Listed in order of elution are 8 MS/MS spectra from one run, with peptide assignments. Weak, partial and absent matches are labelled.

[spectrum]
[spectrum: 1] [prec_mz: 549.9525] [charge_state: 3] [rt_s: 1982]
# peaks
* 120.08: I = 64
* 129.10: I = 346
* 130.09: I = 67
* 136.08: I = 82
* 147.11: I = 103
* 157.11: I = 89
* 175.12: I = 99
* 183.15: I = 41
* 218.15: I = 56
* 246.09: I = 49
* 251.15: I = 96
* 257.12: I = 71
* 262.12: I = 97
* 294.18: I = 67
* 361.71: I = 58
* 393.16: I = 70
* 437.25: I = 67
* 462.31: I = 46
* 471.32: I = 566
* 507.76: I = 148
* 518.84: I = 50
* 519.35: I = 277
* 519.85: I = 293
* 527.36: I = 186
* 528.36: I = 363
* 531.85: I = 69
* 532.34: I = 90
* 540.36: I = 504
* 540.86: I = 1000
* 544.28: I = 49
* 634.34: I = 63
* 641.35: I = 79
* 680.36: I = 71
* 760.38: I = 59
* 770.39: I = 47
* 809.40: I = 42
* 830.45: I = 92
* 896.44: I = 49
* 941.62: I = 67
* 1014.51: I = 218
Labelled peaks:
imm. F	120.08
y1-H2O	129.10
y1-NH3	130.09
y1	147.11
y9^2+	507.76
b5	634.34
y6	641.35
y13^2+	760.38
y7	770.39
y9	1014.51
Candidate: KFNMIPFEHRSGGK (fairly confident)
Elemental formula: C74H114N22O19S
Calculated mass: 1646.8351 Da
Precursor error: +0.3 ppm
Share of listed intensity explained: 20%
Taxon: Mus musculus
Measured neutral mass: 1646.836 Da
Stretches of unproven order: F2-I5, P6-F7, H9-G13

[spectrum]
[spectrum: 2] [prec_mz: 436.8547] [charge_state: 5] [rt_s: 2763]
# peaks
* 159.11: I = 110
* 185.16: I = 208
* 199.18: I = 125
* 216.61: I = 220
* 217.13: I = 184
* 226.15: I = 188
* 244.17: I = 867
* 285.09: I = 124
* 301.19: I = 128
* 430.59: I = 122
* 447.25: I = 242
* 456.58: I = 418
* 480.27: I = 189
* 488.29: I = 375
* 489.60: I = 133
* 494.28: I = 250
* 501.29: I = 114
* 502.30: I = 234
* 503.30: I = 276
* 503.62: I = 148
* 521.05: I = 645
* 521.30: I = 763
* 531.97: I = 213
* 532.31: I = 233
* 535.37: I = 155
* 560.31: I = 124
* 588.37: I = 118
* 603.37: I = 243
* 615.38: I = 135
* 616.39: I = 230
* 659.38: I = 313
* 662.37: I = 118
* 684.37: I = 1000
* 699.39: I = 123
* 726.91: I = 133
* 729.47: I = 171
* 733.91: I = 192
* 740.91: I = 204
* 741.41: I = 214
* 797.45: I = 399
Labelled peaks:
b4-NH3^2+	217.13
y2-H2O	226.15
y2	244.17
y5^2+	301.19
y4	488.29
b13^3+	489.60
b13^2+	733.91
Candidate: VPRPTEGSHLRVHILPFPK (tentative)
Measured neutral mass: 2179.237 Da

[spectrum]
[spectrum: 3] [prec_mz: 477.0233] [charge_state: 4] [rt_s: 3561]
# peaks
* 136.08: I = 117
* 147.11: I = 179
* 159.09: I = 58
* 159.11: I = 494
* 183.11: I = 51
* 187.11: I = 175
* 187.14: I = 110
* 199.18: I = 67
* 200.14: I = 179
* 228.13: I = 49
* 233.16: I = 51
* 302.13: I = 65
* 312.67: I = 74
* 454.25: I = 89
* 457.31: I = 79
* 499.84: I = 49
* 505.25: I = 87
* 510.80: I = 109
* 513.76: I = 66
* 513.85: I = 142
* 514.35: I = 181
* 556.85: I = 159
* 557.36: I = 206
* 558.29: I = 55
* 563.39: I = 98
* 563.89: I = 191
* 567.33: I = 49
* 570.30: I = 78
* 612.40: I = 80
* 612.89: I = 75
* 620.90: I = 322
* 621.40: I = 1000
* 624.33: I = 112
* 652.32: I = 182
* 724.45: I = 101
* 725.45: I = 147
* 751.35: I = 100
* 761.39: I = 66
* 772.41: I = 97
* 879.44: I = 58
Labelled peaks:
y1	147.11
imm. W	159.09
a2	187.14
b4-NH3^2+	228.13
y8^2+	454.25
y9^2+	510.80
y10^2+	567.33
b6	772.41
Candidate: TLRTWNLIEGRSAFIK (fairly confident)
Elemental formula: C87H141N25O23
Calculated mass: 1904.0632 Da
Precursor error: +0.5 ppm
Share of listed intensity explained: 13%
Taxon: Mus musculus
Measured neutral mass: 1904.064 Da
Stretches of unproven order: T1-N6, E9-I15

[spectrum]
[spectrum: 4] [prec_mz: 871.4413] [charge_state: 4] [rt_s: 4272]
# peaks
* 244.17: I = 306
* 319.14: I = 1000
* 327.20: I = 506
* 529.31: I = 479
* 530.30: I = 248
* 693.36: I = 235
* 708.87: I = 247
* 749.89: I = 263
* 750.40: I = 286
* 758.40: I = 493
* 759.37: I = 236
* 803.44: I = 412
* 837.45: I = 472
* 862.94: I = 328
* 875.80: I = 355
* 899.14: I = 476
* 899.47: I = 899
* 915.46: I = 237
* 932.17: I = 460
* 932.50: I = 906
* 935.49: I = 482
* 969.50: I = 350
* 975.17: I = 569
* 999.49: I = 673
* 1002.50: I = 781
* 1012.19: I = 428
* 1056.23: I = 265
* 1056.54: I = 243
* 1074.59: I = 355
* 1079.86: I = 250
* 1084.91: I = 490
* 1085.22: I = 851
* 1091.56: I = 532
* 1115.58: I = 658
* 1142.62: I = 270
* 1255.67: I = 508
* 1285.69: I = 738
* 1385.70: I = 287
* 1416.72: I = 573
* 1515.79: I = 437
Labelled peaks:
y12^2+	803.44
y19^3+	837.45
y21^3+	899.14
y21^3+ iso1	899.47
y22^3+	932.17
y22^3+ iso1	932.50
y23^3+	975.17
y17^2+	1142.62
y19^2+	1255.67
Candidate: TESNQEVANPEHYIKHPLQNRWALWFFK (fairly confident)
Elemental formula: C162H232N44O43
Calculated mass: 3481.7320 Da
Precursor error: +1.2 ppm
Share of listed intensity explained: 27%
Taxon: Mus musculus
Measured neutral mass: 3481.736 Da
Stretches of unproven order: T1-Q5, A8-N9, P10-E11, H12-H16, P17-K28

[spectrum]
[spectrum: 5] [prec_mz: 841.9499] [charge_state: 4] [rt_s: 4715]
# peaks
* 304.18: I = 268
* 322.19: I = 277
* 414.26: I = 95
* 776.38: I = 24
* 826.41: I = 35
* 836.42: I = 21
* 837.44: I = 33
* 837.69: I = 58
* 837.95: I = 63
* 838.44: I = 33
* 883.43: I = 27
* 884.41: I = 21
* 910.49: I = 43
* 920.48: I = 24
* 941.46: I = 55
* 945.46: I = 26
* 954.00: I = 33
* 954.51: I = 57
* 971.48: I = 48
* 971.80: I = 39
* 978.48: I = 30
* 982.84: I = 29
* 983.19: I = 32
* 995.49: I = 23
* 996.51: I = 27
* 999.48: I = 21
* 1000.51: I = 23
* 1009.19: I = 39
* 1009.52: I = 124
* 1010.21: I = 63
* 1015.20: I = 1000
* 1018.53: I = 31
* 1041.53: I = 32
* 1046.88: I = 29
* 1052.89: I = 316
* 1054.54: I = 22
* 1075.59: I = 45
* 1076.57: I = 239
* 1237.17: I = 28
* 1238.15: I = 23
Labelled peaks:
b3-H2O	304.18
b3	322.19
y7^2+	414.26
parent-H2O^4+	837.44
parent-NH3^4+	837.69
y16^2+	910.49
y17^2+	954.00
y17^2+ iso1	954.51
y27^3+	982.84
y18-H2O^2+	1009.52
y28^3+	1015.20
y18^2+	1018.53
y29^3+	1052.89
y30^3+	1076.57
y23^2+	1237.17
Candidate: HAIPSTERGPGLLESPSIFNFTADRLINGVR (fairly confident)
Elemental formula: C149H238N44O45
Calculated mass: 3363.7688 Da
Precursor error: +0.5 ppm
Share of listed intensity explained: 76%
Taxon: Mus musculus
Measured neutral mass: 3363.770 Da
Stretches of unproven order: S5-R8, G9-L13, P16-D24, R25-R31

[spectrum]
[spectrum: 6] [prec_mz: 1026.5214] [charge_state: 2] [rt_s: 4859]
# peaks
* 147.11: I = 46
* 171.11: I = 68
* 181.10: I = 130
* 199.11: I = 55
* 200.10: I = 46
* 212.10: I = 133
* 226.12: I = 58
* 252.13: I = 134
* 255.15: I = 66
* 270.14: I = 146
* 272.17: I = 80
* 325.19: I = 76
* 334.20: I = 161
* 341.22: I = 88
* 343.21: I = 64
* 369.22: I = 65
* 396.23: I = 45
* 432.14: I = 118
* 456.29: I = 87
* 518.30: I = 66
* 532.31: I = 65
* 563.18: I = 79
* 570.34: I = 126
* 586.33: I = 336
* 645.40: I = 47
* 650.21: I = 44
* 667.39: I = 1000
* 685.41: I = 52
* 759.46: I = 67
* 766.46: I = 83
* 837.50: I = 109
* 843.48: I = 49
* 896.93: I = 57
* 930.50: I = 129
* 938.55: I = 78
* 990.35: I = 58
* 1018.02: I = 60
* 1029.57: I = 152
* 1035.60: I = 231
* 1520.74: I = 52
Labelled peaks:
y1	147.11
y5	532.31
y6	645.40
b17^2+	896.93
parent-NH3^2+	1018.02
b14	1520.74
Candidate: FGSGMNMGRINEILSNALK (tentative)
Measured neutral mass: 2051.028 Da

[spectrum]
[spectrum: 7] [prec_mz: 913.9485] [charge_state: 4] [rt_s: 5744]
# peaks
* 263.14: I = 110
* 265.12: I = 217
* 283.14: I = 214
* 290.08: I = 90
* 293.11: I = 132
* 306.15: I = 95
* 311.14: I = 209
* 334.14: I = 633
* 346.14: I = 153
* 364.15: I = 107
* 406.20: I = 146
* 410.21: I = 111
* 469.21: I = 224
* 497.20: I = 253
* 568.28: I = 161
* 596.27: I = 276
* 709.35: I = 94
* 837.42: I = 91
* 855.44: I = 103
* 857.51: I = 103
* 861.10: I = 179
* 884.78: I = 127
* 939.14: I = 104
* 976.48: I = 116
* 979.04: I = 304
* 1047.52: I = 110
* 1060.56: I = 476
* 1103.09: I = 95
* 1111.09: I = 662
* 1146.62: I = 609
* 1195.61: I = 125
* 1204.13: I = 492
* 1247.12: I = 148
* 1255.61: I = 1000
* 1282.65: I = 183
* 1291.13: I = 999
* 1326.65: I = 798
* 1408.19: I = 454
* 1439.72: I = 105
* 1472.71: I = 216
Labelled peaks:
int. YV	263.14
int. TY	265.12
int. FY-CO	283.14
int. ACD	290.08
int. EY	293.11
a3	306.15
int. FY	311.14
b3	334.14
int. EYA-H2O	346.14
int. EYA	364.15
int. IEY	406.20
int. FYV	410.21
a4	469.21
b4	497.20
a5	568.28
b5	596.27
b6	709.35
y21^3+	837.42
y22^3+	861.10
y23^3+	884.78
y24^3+	939.14
y16^2+	979.04
y17^2+	1060.56
y18^2+	1111.09
y19^2+	1146.62
y20-NH3^2+	1195.61
y20^2+	1204.13
y21-NH3^2+	1247.12
y21^2+	1255.61
y22-NH3^2+	1282.65
y22^2+	1291.13
y23^2+	1326.65
y24^2+	1408.19
y25^2+	1472.71
Candidate: GEFYVIEYAACDATYNEIVTFERLRPVNQNK (fairly confident)
Elemental formula: C164H246N42O51S
Calculated mass: 3651.7668 Da
Precursor error: -0.5 ppm
Share of listed intensity explained: 94%
Taxon: Mus musculus
Measured neutral mass: 3651.765 Da
Stretches of unproven order: G1-F3, N16-K31

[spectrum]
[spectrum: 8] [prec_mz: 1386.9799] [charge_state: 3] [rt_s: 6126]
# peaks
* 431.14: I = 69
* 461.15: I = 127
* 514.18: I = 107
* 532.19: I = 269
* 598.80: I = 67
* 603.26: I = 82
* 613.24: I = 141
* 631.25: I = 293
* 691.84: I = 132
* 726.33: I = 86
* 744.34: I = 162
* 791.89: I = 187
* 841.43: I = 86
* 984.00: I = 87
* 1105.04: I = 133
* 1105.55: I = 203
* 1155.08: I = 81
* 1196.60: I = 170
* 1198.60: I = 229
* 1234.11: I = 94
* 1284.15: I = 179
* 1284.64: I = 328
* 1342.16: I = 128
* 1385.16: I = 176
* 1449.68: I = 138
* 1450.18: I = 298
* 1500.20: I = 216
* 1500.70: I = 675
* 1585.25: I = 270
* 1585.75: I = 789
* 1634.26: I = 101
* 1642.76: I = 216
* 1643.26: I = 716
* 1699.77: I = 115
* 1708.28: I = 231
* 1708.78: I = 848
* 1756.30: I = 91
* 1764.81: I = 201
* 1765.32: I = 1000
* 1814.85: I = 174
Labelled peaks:
int. DEDA	431.14
b4	461.15
b5-H2O	514.18
b5	532.19
y10^2+	598.80
a6	603.26
b6-H2O	613.24
b6	631.25
y12^2+	691.84
b7-H2O	726.33
b7	744.34
y14^2+	791.89
y15^2+	841.43
y20^2+	1105.04
y20^2+ iso1	1105.55
y10	1196.60
y24^2+	1284.15
y24^2+ iso1	1284.64
y26^2+	1385.16
y27^2+	1449.68
y27^2+ iso1	1450.18
y28^2+	1500.20
y28^2+ iso1	1500.70
y30^2+	1585.25
y30^2+ iso1	1585.75
y31-NH3^2+	1634.26
y31^2+	1642.76
y31^2+ iso1	1643.26
y32-NH3^2+	1699.77
y32^2+	1708.28
y32^2+ iso1	1708.78
y33-NH3^2+	1756.30
y33^2+	1764.81
Candidate: TDEDAVLMDGLTESDTASVNENGLVTVADYISRAESQSR (fairly confident)
Elemental formula: C170H276N48O71S
Calculated mass: 4157.9183 Da
Precursor error: -0.1 ppm
Share of listed intensity explained: 82%
Taxon: Mus musculus
Measured neutral mass: 4157.918 Da
Stretches of unproven order: T1-D4, G10-L11, S14-D15, T16-V19, N20-L24, T26-V27, A28-D29, Y30-R39

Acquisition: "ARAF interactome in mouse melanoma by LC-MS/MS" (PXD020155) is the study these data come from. Derived from Mus musculus. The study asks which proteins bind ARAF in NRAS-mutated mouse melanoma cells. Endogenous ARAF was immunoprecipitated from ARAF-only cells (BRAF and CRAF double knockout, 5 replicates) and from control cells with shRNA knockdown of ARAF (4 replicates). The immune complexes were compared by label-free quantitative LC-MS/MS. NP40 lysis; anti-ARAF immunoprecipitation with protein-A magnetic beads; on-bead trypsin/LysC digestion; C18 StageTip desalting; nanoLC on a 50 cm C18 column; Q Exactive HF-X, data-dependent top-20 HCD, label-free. The sample: strain: NRAS-mutated mouse melanoma cells; material: cultured melanoma cells; medium: HAM F-12 with 10% fetal bovine serum; extract: anti-ARAF immunoprecipitation, on-bead tryptic digest. The digesting enzyme was trypsin. Mass spectrometer: Q Exactive HF-X. Fragmentation method: HCD.